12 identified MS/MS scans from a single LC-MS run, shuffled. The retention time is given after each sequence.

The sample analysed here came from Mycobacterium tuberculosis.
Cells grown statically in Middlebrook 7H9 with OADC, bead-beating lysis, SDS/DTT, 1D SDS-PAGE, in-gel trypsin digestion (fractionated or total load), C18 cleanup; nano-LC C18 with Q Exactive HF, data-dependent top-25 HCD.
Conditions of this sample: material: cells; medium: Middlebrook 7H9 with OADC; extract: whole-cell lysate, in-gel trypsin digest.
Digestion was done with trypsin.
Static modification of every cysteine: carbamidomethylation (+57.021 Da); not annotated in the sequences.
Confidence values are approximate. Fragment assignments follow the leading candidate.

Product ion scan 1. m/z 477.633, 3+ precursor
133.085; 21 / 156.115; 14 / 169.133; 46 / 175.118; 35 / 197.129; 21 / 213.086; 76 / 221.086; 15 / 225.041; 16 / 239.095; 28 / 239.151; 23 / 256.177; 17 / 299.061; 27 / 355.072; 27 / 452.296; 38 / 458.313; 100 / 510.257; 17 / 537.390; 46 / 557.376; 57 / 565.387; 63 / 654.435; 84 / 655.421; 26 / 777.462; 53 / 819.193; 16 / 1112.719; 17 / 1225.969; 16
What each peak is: int PV-CO 169.133 | y_1 175.118 | int PV 197.129 | int PD 213.086 | b_2-NH3 239.151 | b_2 256.177 | b_4 452.296 | y_4 458.313 | a_5 537.390 | y_5 557.376 | b_5 565.387 | y_6 654.435 | b_7 777.462
Top hit: VRPVLPDPVGLLR (confident, 99%)
tR = 55.3 min

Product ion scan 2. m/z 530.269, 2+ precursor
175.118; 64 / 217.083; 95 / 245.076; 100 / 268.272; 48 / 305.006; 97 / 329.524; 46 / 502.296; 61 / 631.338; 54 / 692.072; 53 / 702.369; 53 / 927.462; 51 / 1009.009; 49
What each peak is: y_1 175.118 | a_2 217.083 | b_2 245.076 | y_4 502.296 | y_5 631.338 | y_6 702.369
Top hit: DELAEIVDR (confident, 99%)
tR = 48.7 min

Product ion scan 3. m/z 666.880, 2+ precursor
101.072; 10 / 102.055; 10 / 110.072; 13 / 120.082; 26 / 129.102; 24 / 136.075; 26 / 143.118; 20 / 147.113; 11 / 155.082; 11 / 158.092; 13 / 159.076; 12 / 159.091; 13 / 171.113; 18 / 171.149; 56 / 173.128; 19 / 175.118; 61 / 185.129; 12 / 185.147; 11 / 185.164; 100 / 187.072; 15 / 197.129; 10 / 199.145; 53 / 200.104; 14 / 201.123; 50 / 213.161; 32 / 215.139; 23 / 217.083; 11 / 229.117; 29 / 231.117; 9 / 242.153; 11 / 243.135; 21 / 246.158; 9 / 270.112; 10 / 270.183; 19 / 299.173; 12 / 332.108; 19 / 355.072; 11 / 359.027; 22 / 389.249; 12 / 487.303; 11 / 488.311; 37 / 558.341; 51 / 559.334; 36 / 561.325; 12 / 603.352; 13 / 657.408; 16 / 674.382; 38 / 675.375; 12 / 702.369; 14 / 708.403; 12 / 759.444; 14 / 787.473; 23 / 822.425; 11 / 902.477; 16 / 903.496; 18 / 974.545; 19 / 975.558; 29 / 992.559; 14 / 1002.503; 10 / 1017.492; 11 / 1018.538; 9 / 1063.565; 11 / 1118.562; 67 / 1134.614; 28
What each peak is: immonium F 120.082 | y_1-H2O 129.102 | y_1 147.113 | a_2 171.149 | b_2 199.145 | b_3 270.183 | y_5 561.325 | y_6 708.403 | y_7 822.425 | y_9-H2O 974.545 | y_9 992.559 | y_10 1063.565 | y_11 1134.614
Top hit: VVAAGLNFSDVLK (confident, 99%)
tR = 57.2 min

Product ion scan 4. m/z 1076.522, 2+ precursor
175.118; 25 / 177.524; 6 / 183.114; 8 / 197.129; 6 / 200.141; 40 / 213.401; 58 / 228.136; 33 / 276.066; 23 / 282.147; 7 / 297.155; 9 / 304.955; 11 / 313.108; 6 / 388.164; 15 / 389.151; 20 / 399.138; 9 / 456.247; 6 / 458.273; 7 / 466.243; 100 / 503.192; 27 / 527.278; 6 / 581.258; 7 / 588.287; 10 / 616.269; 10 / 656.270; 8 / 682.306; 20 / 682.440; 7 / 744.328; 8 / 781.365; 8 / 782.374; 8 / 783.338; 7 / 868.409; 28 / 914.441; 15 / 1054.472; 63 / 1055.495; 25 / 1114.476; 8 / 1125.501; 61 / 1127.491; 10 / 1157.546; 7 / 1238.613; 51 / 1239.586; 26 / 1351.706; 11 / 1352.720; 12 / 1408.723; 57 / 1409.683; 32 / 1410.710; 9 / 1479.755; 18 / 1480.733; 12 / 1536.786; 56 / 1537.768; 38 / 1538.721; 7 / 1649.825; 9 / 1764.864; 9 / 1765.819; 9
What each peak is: y_1 175.118 | a_2 200.141 | b_2 228.136 | int CD 276.066 | b_3 388.164 | int LCD 389.151 | y_4 466.243 | b_4 503.192 | y_5 581.258 | b_5 616.269 | b_6-NH3 656.270 | y_6 682.306 | b_7 744.328 | b_8-H2O 783.338 | y_8 868.409 | b_9 914.441 | y_10 1054.472 | y_11 1125.501 | y_12 1238.613 | y_13 1351.706 | y_13 13C 1352.720 | y_14 1408.723 | y_15 1479.755 | y_16 1536.786 | y_17 1649.825 | y_18 1764.864
Top hit: NLCDLGAGLLAGESVTDGSFR (confident, 99%)
tR = 75.7 min

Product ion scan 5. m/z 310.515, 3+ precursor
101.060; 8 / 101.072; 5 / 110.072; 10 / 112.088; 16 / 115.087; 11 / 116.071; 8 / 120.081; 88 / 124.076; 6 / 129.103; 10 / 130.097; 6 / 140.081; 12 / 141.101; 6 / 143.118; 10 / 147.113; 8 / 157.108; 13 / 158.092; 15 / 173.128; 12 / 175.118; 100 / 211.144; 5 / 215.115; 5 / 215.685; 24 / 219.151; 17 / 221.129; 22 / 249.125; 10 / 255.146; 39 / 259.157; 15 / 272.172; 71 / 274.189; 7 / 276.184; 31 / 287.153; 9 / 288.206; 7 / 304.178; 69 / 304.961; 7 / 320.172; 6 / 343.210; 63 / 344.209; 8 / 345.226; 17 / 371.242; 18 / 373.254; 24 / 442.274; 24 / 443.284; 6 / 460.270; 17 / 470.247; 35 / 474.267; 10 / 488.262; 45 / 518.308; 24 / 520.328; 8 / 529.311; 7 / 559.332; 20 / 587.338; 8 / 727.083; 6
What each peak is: immonium R-NH3 112.088 | immonium F 120.081 | y_1-H2O 157.108 | y_1-NH3 158.092 | y_1 175.118 | y_2-NH3 255.146 | y_2 272.172 | a_2 276.184 | b_2-NH3 287.153 | b_2 304.178 | y_3 343.210 | y_4 442.274 | a_4 460.270 | b_4-H2O 470.247 | b_4 488.262 | y_5 529.311 | b_5 587.338
Top hit: RFPSVAPR (confident, 99%)
tR = 18.7 min

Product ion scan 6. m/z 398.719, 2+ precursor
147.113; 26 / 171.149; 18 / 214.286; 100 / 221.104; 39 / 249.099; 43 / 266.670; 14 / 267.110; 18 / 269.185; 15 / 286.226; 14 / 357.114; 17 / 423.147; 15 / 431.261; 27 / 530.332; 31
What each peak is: y_1 147.113 | b_2-H2O 249.099 | b_2 267.110 | y_4 431.261 | y_5 530.332
Top hit: EHVANVK (confident, 99%)
tR = 10.8 min

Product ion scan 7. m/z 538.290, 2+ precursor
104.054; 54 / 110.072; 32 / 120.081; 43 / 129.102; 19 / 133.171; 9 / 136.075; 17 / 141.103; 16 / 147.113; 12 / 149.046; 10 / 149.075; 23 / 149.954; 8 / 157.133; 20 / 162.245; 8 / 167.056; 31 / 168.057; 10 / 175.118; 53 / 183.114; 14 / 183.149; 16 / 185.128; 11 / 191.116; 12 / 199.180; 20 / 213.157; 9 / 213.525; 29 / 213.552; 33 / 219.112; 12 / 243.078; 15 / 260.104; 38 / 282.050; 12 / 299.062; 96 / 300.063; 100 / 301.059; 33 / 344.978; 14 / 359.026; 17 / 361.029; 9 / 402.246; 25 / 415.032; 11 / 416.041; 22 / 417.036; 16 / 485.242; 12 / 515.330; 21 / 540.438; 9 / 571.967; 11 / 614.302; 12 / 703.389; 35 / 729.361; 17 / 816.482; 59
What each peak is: immonium M 104.054 | y_1 175.118 | b_2-NH3 243.078 | b_2 260.104 | y_4 402.246 | y_5 515.330 | y_7 703.389 | y_8 816.482
Top hit: MQLGMIGLGR (confident, 99%)
tR = 50.3 min

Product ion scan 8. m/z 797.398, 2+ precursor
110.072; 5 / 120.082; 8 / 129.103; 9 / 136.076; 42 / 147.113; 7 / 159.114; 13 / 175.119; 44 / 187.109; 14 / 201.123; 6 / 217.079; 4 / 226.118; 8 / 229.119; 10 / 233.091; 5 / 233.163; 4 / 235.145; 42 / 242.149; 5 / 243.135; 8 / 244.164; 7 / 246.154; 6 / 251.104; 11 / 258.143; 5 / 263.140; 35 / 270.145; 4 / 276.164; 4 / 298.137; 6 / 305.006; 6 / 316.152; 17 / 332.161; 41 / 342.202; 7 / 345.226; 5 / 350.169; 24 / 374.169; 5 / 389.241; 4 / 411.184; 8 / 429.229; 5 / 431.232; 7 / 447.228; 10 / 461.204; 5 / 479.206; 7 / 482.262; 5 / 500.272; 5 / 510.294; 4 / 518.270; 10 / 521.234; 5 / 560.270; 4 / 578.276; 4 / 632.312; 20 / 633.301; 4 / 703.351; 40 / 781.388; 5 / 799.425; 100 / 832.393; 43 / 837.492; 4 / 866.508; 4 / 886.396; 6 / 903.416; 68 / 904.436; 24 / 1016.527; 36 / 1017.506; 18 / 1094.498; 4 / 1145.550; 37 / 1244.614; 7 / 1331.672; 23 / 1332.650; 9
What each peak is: immonium Y 136.076 | int SV-CO 159.114 | y_1 175.119 | int SV 187.109 | int VE-CO 201.123 | int VE 229.119 | int YS-H2O 233.091 | a_2 235.145 | int EL 243.135 | y_2 246.154 | int YS 251.104 | b_2 263.140 | int SVE 316.152 | b_3-H2O 332.161 | int VEL 342.202 | b_3 350.169 | b_4-H2O 431.232 | y_4 447.228 | y_5 518.270 | b_5-H2O 560.270 | b_5 578.276 | y_6 632.312 | y_7 703.351 | y_8 832.393 | y_9-NH3 886.396 | y_9 903.416 | y_10 1016.527 | y_11 1145.550 | y_12 1244.614 | y_13 1331.672
Top hit: VYSVELAEANASNAR (confident, 99%)
tR = 34.2 min

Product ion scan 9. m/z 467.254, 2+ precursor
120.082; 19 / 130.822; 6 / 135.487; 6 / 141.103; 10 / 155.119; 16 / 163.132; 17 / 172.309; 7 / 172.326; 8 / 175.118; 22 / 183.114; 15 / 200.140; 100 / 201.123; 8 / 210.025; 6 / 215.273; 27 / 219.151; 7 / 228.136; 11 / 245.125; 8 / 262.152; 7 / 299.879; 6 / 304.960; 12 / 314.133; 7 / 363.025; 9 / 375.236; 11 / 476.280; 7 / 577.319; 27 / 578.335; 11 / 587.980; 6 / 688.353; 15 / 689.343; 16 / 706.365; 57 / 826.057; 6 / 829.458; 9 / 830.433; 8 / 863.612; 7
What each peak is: y_1 175.118 | int IS-H2O 183.114 | a_2 200.140 | int IS 201.123 | b_2 228.136 | y_2-NH3 245.125 | y_2 262.152 | y_3 375.236 | y_4 476.280 | y_6-H2O 688.353 | y_6-NH3 689.343 | y_6 706.365
Top hit: NIETTISR (confident, 99%)
tR = 21.0 min

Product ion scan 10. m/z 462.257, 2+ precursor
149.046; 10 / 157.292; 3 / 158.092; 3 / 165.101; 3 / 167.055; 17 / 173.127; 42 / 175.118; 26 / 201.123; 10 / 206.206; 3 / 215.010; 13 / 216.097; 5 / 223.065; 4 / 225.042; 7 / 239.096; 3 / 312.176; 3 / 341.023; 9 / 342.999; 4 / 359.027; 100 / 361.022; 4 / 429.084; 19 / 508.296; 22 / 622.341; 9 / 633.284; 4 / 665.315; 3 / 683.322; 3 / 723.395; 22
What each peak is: y_1-NH3 158.092 | a_2 173.127 | y_1 175.118 | b_2 201.123 | y_2 312.176 | y_4 508.296 | y_5 622.341 | y_6 723.395
Top hit: TVTNPVHR (confident, 99%)
tR = 15.2 min

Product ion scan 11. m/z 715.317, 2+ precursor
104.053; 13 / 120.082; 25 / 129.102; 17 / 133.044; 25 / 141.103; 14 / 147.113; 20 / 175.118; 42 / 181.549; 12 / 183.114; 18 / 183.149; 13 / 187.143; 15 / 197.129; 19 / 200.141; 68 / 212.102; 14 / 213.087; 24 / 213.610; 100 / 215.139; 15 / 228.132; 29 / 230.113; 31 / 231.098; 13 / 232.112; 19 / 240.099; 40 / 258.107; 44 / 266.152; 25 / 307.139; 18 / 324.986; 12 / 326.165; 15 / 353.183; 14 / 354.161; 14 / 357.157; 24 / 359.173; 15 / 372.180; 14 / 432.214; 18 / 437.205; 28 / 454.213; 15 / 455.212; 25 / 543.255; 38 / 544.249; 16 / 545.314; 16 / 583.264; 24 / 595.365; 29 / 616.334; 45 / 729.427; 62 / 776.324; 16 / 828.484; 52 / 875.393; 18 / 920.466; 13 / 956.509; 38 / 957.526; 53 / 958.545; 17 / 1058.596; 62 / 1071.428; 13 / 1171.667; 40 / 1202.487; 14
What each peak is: immonium M 104.053 | immonium F 120.082 | y_1-H2O 129.102 | immonium C(cam) 133.044 | y_1 147.113 | a_2 200.141 | b_2 228.132 | y_2 307.139 | b_3 359.173 | y_3 454.213 | y_4 583.264 | y_10 1202.487
Top hit: NLMACSGIEFCK (confident, 99%)
Probably co-isolated: QEITEVIALQER (2+, m/z 714.89): y_1 175.118 | b_2 258.107 | y_5 616.334 | y_7 828.484 | y_8 957.526 | y_10 1171.667
tR = 45.8 min

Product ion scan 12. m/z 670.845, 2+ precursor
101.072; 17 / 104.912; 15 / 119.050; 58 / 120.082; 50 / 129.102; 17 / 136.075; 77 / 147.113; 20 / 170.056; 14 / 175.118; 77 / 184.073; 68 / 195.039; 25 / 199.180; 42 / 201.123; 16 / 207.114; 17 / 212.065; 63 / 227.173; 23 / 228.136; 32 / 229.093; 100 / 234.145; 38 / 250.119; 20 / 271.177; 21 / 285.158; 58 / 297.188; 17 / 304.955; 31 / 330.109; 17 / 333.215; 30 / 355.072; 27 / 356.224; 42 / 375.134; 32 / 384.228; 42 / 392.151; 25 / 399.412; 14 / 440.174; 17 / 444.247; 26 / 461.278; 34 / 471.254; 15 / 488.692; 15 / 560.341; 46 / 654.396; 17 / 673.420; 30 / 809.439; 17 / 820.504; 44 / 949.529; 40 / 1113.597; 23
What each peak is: immonium Q 101.072 | immonium F 120.082 | y_1-H2O 129.102 | immonium Y 136.075 | y_1 147.113 | b_2-NH3 212.065 | int VQ 228.136 | b_2 229.093 | y_2 234.145 | y_3 333.215 | b_3-NH3 375.134 | b_3 392.151 | y_4-NH3 444.247 | y_4 461.278 | y_5 560.341 | y_6 673.420 | y_7 820.504 | y_8 949.529
Top hit: NNYEFLVQVSK (confident, 99%)
tR = 48.9 min